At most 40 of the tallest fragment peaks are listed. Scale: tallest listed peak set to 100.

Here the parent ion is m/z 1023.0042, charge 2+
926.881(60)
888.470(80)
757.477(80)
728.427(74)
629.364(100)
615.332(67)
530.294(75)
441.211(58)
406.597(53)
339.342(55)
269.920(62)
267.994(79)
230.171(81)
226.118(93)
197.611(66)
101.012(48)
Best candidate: [+229.1629]-HYVVC[+57.0215]STPQSQYYLA (65%); else none of these (35%)
Precursor neutral mass: 2043.994 Da
Peak labels:
m/z 230.171: intact tag
m/z 441.211: internal PQSQ
m/z 530.294: b_2
m/z 629.364: b_3
m/z 728.427: b_4
m/z 888.470: b_5

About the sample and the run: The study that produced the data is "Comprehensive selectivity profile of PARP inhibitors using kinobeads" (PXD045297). Taxon: Homo sapiens. Experimental condition: material: lysate mix of HEK293, K-562, HepG2 cells and placenta; method: kinobeads pull-down, TMT labelled. Proteins were cut into peptides with trypsin.